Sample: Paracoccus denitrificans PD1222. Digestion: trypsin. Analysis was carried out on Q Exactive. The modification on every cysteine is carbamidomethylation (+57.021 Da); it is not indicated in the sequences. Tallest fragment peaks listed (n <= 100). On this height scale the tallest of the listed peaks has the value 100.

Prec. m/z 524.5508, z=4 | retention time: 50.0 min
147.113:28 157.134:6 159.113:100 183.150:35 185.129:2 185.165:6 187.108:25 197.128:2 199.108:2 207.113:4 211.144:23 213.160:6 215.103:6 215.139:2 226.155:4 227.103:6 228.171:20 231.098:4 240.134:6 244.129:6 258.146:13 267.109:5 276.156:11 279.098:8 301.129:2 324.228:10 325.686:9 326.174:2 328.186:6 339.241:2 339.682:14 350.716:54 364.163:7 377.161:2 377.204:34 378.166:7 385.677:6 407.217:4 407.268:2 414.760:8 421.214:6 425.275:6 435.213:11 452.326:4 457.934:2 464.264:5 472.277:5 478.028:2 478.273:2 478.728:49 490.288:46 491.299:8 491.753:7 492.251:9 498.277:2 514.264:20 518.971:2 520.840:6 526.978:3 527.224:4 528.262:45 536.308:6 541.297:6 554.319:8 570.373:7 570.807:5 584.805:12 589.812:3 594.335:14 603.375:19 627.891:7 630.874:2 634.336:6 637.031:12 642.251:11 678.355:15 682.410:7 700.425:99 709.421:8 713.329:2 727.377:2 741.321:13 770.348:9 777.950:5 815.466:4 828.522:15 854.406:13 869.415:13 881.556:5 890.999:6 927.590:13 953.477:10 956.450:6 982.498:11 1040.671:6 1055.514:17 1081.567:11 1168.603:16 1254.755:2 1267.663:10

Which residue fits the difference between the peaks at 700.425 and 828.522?
Difference 128.097, in line with lysine (K) (residue mass 128.095).

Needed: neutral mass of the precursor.
Neutral mass = 4 × (m/z − 1.00728) = 2094.174 Da.

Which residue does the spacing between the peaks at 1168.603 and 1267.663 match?
The residue mass of valine (V) is 99.068, which matches the gap of 99.060.

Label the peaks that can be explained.
147.11 (y1) | 276.16 (y2) | 377.20 (y3) | 490.29 (y4) | 603.38 (y5) | 700.43 (y6) | 350.72 (y6 2+) | 828.52 (y7) | 414.76 (y7 2+) | 927.59 (y8) | 1040.67 (y9) | 520.84 (y9 2+) | 570.37 (y10 2+) | 1254.76 (y11) | 627.89 (y11 2+) | 709.42 (y12 2+) | 777.95 (y13 2+) | 518.97 (y13 3+) | 891.00 (y15 2+) | 594.34 (y15 3+) | 637.03 (y16 3+) | 478.03 (y16 4+) | 187.11 (b2) | 541.30 (b5) | 678.36 (b6) | 339.68 (b6 2+) | 421.21 (b7 2+) | 956.45 (b8) | 478.73 (b8 2+) | 1055.51 (b9) | 528.26 (b9 2+) | 1168.60 (b10) | 584.81 (b10 2+) | 1267.66 (b11) | 634.34 (b11 2+) | 498.28 (b13 3+) | 258.15 (y2-H2O) | 472.28 (y4-H2O) | 682.41 (y6-H2O) | 159.11 (a2) | 183.15 (int(PI-CO)) | 185.17 (int(VI-CO)) | 197.13 (int(IT-H2O)) | 199.11 (int(PE-CO)) | 211.14 (int(PI)) | 213.16 (int(VI)) | 215.10 (int(DV)) | 215.14 (int(IT)) | 226.16 (int(KP)) | 227.10 (int(PE)) | 228.17 (int(VK)) | 231.10 (int(TE)) | 267.11 (int(EH)) | 279.10 (int(YD)) | 301.13 (int(HY)) | 324.23 (int(PII)) | 328.19 (int(DVI)) | 339.24 (int(KPI)) | 364.16 (int(PEH)) | 378.17 (int(YDV)) | 425.28 (int(PIIT)) | 452.33 (int(KPII)) | 527.22 (int(PEHY)) | 554.32 (int(PIITE)) | 642.25 (int(PEHYD)) | 741.32 (int(PEHYDV))

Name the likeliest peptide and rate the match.
SVKPEHYDVIVKPIITEK - very high, 99%